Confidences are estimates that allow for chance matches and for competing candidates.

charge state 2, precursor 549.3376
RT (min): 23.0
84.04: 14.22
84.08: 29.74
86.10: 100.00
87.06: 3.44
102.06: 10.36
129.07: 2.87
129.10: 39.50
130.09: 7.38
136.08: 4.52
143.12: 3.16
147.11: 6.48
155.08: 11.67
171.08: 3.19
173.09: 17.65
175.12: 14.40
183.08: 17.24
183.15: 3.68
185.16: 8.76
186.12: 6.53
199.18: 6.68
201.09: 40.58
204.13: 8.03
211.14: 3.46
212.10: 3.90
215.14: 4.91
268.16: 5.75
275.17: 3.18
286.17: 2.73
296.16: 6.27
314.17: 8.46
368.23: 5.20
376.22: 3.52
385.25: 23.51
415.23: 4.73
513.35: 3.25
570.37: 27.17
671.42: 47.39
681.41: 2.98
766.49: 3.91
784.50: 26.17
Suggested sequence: EAILTGKPIR
Estimated probability: 99%
Formula: C49H88N14O14
Theoretical neutral mass: 1096.6604 Da
Matched intensity: 76%
Bonds covered: 7 of 9
Order not shown by the fragments: E1-A2, P8-I9
Peak annotations: 84.04 [imm(E-H2O)], 84.08 [imm(K-NH3)], 86.10 [imm(L/I)], 102.06 [a1], 173.09 [a2], 175.12 [y1], 183.08 [b2-H2O], 183.15 [internal PI-CO], 186.12 [internal GK], 201.09 [b2], 211.14 [internal PI], 215.14 [internal LT], 286.17 [a3], 296.16 [b3-H2O], 314.17 [b3], 368.23 [y3-NH3], 385.25 [y3], 513.35 [y4], 570.37 [y5], 671.42 [y6], 766.49 [y7-H2O], 784.50 [y7]

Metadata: The sample analysed here came from Priestia megaterium NBRC 15308 = ATCC 14581. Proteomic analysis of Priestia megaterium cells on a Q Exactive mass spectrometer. Experimental condition: strain: NBRC 15308 (ATCC 14581). Proteins were proteolysed with trypsin. The measurements were made on Q Exactive.